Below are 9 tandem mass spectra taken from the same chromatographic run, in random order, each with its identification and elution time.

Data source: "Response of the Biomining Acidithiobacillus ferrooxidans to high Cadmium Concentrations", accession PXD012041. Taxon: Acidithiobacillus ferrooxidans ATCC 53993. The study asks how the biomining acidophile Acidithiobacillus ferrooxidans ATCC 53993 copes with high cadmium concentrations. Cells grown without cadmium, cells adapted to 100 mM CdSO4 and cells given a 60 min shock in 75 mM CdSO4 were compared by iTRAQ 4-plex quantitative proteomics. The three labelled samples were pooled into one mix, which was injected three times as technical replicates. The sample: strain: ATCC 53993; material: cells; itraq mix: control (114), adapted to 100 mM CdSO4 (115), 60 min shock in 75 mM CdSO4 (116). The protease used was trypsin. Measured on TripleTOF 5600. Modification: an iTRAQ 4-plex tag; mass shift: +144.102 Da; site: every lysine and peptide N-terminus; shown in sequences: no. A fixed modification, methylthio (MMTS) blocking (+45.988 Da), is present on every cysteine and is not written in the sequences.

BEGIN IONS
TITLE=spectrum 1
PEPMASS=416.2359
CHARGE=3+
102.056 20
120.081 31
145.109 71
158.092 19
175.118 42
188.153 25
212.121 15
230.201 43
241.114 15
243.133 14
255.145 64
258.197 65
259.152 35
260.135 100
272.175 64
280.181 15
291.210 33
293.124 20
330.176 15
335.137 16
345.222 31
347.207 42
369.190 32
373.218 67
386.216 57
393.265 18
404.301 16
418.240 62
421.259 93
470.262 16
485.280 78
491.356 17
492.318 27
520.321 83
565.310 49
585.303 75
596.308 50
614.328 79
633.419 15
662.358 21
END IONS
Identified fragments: 102.056 is imm(E) | 145.109 is whole tag | 158.092 is y1-NH3 | 175.118 is y1 | 230.201 is a1 | 243.133 is int. LE | 255.145 is y2-NH3 | 258.197 is b1 | 272.175 is y2 | 369.190 is y3-NH3 | 386.216 is y3 | 393.265 is a2 | 421.259 is b2 | 485.280 is y4 | 520.321 is b3 | 596.308 is y5-H2O | 614.328 is y5 | 633.419 is b4
Leading candidate: IYVLEVNPR
ID confidence: 0.90
Also possible: nothing close
RT (min): 92.5

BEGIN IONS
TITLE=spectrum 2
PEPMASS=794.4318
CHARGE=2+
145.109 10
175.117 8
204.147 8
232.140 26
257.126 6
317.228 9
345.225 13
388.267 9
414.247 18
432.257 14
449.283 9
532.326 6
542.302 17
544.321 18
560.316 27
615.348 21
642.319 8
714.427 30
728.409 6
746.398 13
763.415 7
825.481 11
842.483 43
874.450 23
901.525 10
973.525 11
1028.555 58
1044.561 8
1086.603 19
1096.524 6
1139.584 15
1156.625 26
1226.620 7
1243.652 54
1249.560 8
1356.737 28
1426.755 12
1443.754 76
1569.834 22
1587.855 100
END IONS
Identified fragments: 145.109 is whole tag | 175.117 is y1 | 204.147 is a1 | 232.140 is b1 | 257.126 is int. AGQ | 317.228 is a2 | 345.225 is b2 | 414.247 is b3-H2O | 432.257 is b3 | 542.302 is b4-H2O | 544.321 is y5 | 560.316 is b4 | 615.348 is y6 | 714.427 is y7 | 746.398 is b5 | 842.483 is y8 | 874.450 is b6 | 973.525 is b7 | 1028.555 is y9 | 1044.561 is b8 | 1139.584 is y10-NH3 | 1156.625 is y10 | 1226.620 is y11-NH3 | 1243.652 is y11 | 1356.737 is y12
Leading candidate: SLSQWQVAGQAIR
ID confidence: 0.99
Also possible: nothing close
RT (min): 89.4

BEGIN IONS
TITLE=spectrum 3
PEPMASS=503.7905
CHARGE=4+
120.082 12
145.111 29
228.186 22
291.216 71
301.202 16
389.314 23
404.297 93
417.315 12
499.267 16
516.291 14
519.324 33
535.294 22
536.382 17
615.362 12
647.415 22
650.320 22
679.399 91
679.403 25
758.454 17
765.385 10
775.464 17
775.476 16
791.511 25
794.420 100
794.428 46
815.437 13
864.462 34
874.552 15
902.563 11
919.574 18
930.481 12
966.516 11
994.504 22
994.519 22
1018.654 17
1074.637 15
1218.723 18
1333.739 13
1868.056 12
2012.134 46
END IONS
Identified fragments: 120.082 is imm(F) | 291.216 is y1 | 389.314 is a1 | 404.297 is y2 | 417.315 is b1 | 516.291 is int. QKD | 519.324 is y3 | 536.382 is a2 | 679.403 is b3 | 791.511 is y4 | 794.428 is b4 | 902.563 is y5-NH3 | 919.574 is y5 | 966.516 is a6 | 994.504 is b6 | 1018.654 is y6 | 1218.723 is y8 | 1333.739 is y9 | 2012.134 is prec
Leading candidate: KFDDAEVQKDLK
ID confidence: 0.99
Also possible: nothing close
RT (min): 56.9

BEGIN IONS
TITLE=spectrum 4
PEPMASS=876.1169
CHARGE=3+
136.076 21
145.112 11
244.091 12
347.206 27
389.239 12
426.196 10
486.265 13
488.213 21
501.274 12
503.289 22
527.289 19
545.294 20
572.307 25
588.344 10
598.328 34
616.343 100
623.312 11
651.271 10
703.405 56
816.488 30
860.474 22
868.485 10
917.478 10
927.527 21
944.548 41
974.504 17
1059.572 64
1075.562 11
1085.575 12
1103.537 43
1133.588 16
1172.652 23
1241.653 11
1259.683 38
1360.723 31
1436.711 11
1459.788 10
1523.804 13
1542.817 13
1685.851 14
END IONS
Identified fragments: 136.076 is imm(Y) | 244.091 is int. DQ | 347.206 is b2 | 486.265 is y4-NH3 | 488.213 is int. PFGGE | 503.289 is y4 | 527.289 is b4-H2O | 545.294 is b4 | 588.344 is a5 | 598.328 is b5-H2O | 616.343 is b5 | 651.271 is int. PFGGEY | 703.405 is y6 | 816.488 is y7 | 860.474 is b7 | 917.478 is b8 | 927.527 is y8-NH3 | 944.548 is y8 | 974.504 is b9 | 1059.572 is y9 | 1103.537 is b10 | 1172.652 is y10 | 1241.653 is y11-H2O | 1259.683 is y11 | 1360.723 is y12 | 1523.804 is y13
Leading candidate: TTPTAPFGGEYTSIDQLSINTIR
ID confidence: 0.99
Also possible: nothing close
RT (min): 135.9

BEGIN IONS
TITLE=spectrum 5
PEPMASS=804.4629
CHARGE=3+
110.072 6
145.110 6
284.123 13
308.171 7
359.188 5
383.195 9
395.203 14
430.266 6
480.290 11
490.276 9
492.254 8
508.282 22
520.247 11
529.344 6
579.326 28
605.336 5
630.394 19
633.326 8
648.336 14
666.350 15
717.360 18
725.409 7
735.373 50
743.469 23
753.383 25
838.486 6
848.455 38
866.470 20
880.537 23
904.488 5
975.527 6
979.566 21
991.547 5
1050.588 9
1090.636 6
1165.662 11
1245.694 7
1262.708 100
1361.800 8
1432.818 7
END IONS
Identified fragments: 110.072 is imm(H) | 145.110 is whole tag | 284.123 is int. PGE | 308.171 is b1 | 359.188 is int. SIAS | 395.203 is b2 | 430.266 is y4 | 480.290 is a3 | 490.276 is b3-H2O | 508.282 is b3 | 520.247 is int. PGEVH | 529.344 is y5 | 579.326 is b4 | 630.394 is y6 | 648.336 is b5-H2O | 666.350 is b5 | 735.373 is b6-H2O | 743.469 is y7 | 753.383 is b6 | 848.455 is b7-H2O | 866.470 is b7 | 880.537 is y8 | 979.566 is b8 | 991.547 is b18++ | 1050.588 is b9 | 1090.636 is y10-H2O | 1165.662 is y11 | 1245.694 is y12-NH3 | 1262.708 is y12 | 1361.800 is y13 | 1432.818 is y14
Leading candidate: YSIASSLLAVPGEVHLTVAAIR
ID confidence: 0.99
Also possible: nothing close
RT (min): 164.7

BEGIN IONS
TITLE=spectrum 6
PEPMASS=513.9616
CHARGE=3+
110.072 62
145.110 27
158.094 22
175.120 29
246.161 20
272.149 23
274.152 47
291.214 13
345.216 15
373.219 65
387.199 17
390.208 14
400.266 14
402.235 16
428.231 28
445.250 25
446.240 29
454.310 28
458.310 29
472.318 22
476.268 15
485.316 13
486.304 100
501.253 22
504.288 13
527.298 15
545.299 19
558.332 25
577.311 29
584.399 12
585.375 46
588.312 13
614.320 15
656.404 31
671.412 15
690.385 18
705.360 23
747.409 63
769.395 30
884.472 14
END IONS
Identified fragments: 110.072 is imm(H) | 145.110 is whole tag | 158.094 is y1-NH3 | 175.120 is y1 | 246.161 is a1 | 274.152 is b1 | 373.219 is b2 | 458.310 is a3 | 476.268 is y4 | 486.304 is b3 | 577.311 is y5 | 585.375 is b4 | 656.404 is b5 | 690.385 is y6 | 747.409 is y7 | 884.472 is y8
Leading candidate: EVLVAHGLTLGMR
ID confidence: 0.99
Also possible: nothing close
RT (min): 96.3

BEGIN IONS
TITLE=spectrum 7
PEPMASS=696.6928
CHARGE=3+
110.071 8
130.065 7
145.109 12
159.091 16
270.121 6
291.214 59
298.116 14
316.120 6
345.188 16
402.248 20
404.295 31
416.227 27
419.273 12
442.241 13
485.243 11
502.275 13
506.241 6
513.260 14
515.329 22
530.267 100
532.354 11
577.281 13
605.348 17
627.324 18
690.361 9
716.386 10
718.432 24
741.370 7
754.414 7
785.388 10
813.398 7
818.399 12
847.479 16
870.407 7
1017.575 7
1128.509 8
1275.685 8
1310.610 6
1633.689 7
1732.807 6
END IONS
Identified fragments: 145.109 is whole tag | 159.091 is imm(W) | 291.214 is y1 | 345.188 is b2 | 404.295 is y2 | 416.227 is b3 | 502.275 is a4 | 515.329 is y3-NH3 | 530.267 is b4 | 532.354 is y3 | 627.324 is b5 | 718.432 is y4 | 813.398 is b6 | 847.479 is y5 | 870.407 is b7 | 1017.575 is y7 | 1128.509 is b10 | 1275.685 is y10
Leading candidate: AEANPWGSNGLEWQIK
ID confidence: 0.99
Also possible: nothing close
RT (min): 115.8

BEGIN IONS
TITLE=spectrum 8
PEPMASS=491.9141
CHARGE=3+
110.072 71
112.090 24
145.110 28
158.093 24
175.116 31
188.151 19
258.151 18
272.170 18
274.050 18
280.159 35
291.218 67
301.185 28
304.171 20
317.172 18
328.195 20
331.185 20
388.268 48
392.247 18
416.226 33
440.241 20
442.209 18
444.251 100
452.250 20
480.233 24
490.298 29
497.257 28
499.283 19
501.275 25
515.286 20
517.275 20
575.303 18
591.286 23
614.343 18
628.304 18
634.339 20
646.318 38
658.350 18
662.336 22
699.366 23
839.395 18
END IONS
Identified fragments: 110.072 is imm(H) | 145.110 is whole tag | 158.093 is y1-NH3 | 175.116 is y1 | 440.241 is y4 | 444.251 is b3 | 480.233 is y5-NH3 | 497.257 is y5 | 591.286 is b4 | 628.304 is y6 | 662.336 is b5
Leading candidate: IADM(+15.99)ALAMGHGAR
ID confidence: 0.98
Also possible: nothing close
RT (min): 61.2

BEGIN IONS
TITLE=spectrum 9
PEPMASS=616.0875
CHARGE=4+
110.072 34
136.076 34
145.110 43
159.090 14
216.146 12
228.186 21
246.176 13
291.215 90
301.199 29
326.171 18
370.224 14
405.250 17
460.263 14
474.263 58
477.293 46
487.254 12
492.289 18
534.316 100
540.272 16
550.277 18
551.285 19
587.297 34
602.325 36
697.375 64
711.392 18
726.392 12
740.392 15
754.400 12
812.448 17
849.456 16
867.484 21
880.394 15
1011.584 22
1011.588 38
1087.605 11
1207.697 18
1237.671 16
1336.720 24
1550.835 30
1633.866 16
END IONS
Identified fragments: 110.072 is imm(H) | 136.076 is imm(Y) | 145.110 is whole tag | 159.090 is imm(W) | 291.215 is y1 | 326.171 is int. PVE | 370.224 is b7+++ | 460.263 is y2-NH3 | 474.263 is b3 | 477.293 is y2 | 534.316 is y3 | 602.325 is b4 | 697.375 is y4 | 1011.584 is b6 | 1207.697 is b8 | 1336.720 is b9 | 1550.835 is b11 | 1633.866 is b12-H2O
Leading candidate: LTDQHKPVEVDTLYGWK
ID confidence: 0.99
Also possible: nothing close
RT (min): 94.3